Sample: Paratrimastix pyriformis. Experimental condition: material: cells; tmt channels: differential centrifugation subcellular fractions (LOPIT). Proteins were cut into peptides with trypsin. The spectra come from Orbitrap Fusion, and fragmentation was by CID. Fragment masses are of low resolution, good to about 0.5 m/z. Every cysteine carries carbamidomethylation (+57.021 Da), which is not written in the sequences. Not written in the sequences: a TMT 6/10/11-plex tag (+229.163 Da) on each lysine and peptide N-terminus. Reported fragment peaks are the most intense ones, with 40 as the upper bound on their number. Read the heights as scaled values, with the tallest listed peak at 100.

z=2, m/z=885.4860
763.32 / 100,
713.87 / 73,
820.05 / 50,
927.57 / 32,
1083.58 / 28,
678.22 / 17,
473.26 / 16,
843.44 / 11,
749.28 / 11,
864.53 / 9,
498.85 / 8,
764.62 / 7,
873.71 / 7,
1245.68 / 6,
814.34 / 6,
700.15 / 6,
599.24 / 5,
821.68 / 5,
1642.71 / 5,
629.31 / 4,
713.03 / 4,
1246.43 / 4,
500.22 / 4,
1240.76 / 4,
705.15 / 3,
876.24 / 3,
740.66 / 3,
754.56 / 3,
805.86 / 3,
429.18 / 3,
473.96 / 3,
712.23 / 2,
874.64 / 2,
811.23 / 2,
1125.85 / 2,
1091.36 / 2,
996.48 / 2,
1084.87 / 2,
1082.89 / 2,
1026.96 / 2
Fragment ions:
843.44 y8
629.31 b3
814.34 b5
927.57 b6
1125.85 b8
678.22 b10^2
713.87 b11^2
763.32 b12^2
820.05 b13^2
996.48 a7
Candidate: HYVANLPTDDAVLL [0.99]
Modified residues: only the fixed ones; Molecular formula: C78[13C]4H129N18[15N]O24; Calculated monoisotopic mass: 1768.9562 Da; Cleavages seen: 8 of 13; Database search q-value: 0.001; Source protein: Proteasome subunit alpha type (PAPYR_8417, A0ABQ8UFB7); Measured neutral mass: 1768.957 Da; Stretches of unproven order: H1-V3, A4-N5, P7-T8